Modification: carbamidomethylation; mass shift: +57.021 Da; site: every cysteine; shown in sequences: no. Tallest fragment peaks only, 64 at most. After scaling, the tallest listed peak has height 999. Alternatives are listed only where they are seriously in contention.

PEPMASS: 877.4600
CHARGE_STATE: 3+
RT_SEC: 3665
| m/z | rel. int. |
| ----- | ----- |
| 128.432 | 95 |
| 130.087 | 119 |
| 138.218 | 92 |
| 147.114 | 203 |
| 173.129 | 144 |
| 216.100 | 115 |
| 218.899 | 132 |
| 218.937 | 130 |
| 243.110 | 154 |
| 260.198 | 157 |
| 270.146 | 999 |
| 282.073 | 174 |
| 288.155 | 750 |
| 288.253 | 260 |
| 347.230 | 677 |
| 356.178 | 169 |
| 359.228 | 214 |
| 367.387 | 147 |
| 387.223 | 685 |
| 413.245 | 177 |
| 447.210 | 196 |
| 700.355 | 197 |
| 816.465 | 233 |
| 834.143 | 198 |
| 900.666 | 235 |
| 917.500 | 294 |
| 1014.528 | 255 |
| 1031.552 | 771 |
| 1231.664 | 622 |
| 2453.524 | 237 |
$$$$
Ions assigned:
y1+: 147.114
y2+: 260.198
y3+: 347.230
y7+: 816.465
y8+: 917.500
y9+: 1031.552
y11+: 1231.664
b3+: 288.155
b4+: 387.223
b8+: 700.355
y1-NH3+: 130.087
y9-NH3+: 1014.528
b3-H2O+: 270.146
a4+: 359.228
int(SQ): 216.100
int(NQ): 243.110
Peptide call: SSLVAGGQLSQGSNLSINTNQNISIK [strong, 90%]
Backbone bonds with an ion: 10 of 25; Protein match: Myocyte-specific enhancer factor 2A (MEF2A, Q02078); Residues: 378-403; Protein's organism: Homo sapiens

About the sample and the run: The sample was prepared from Homo sapiens. Fragmentation mode: HCD.